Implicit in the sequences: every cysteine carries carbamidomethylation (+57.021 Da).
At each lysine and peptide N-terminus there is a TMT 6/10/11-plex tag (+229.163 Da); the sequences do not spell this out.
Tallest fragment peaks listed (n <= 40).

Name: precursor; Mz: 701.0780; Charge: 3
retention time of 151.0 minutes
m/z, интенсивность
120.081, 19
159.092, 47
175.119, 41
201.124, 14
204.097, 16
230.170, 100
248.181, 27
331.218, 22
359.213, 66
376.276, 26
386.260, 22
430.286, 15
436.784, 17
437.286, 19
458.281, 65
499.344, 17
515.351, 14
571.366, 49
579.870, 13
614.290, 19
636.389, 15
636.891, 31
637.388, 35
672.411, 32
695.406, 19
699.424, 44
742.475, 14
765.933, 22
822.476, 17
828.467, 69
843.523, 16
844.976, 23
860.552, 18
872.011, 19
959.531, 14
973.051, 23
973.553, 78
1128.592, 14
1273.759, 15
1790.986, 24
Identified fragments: {"175.119": "y1", "860.552": "y5", "1273.759": "y8", "637.388": "y8²⁺", "765.933": "y10²⁺", "822.476": "y11²⁺", "872.011": "y12²⁺", "359.213": "b1", "458.281": "b2", "571.366": "b3", "699.424": "b4", "828.467": "b5", "1128.592": "b7", "515.351": "y2-NH3", "742.475": "y4-NH3", "843.523": "y5-NH3", "331.218": "a1", "430.286": "a2", "695.406": "precursor-NH3³⁺", "159.092": "imm. W", "230.170": "cleaved tag"}
ID: EVIQEWNLTNIKR
Match confidence: confident, 99%
Elemental formula: C89[13C]8H159N23[15N]2O26; Theoretical neutral mass: 2100.2097 Da; Precursor error: +1.2 ppm; Explained intensity: 62%; Protein match: Talin-1 (TLN1, Q9Y490); Protein positions: 346-358; Measured neutral mass: 2100.212 Da; Stretches of unproven order: W6-N7, T9-K12

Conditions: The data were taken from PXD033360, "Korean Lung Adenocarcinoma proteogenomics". Taxonomy: Homo sapiens. The digestion used trypsin. Peptides were fragmented with HCD and the spectra were recorded on Q Exactive.